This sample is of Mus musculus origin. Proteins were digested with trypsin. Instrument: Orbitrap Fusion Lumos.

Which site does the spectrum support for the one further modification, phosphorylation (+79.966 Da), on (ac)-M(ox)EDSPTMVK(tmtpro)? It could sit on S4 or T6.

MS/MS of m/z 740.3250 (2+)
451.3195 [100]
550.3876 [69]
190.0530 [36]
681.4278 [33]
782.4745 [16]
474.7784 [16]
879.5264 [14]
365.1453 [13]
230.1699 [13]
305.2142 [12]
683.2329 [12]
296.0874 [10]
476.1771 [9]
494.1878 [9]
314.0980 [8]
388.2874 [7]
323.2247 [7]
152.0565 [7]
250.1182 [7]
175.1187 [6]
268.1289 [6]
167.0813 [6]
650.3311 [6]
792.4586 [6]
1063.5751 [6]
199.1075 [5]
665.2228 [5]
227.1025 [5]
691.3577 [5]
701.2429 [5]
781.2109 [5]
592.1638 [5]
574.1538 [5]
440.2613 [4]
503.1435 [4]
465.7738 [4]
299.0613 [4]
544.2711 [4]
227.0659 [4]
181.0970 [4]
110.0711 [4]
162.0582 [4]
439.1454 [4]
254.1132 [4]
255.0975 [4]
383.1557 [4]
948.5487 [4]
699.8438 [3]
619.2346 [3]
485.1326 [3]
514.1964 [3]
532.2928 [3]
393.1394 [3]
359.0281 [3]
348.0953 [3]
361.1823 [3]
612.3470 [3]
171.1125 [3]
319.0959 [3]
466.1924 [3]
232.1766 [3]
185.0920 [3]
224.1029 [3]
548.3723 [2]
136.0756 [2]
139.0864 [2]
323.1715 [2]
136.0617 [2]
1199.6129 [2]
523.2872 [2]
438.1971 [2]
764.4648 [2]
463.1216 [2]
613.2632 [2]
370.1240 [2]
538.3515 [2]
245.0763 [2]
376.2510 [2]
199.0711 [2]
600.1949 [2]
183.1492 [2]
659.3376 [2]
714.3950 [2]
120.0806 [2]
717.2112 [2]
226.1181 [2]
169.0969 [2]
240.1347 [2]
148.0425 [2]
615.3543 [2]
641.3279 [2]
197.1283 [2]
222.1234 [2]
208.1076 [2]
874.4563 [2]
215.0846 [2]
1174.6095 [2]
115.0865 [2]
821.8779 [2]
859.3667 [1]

(ac)-M(ox)EDS(ph)PTMVK(tmtpro), with S4 as the site. Evidence: y4 at 782.4745 and y5 at 879.5264. Fits S4. Does not fit T6.

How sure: 0.99
Matched peaks:
451.3195 y1
550.3876 y2
190.0530 b1
681.4278 y3
782.4745 y4
474.7784 y6-H3PO4^2
879.5264 y5
305.2142 whole tag
1063.5751 y7-H3PO4
199.1075 internal-PT
701.2429 b6-H3PO4
781.2109 b6-H2O
503.1435 b4-H3PO4
227.0659 internal-ED-H2O
181.0970 internal-PT-H2O
162.0582 a1
255.0975 b2-CH4SO
948.5487 y6-H3PO4
532.2928 y7-H3PO4^2
171.1125 internal-PT-CO
319.0959 b2
764.4648 y4-H2O
370.1240 b3-CH4SO
245.0763 internal-ED
600.1949 b5-H3PO4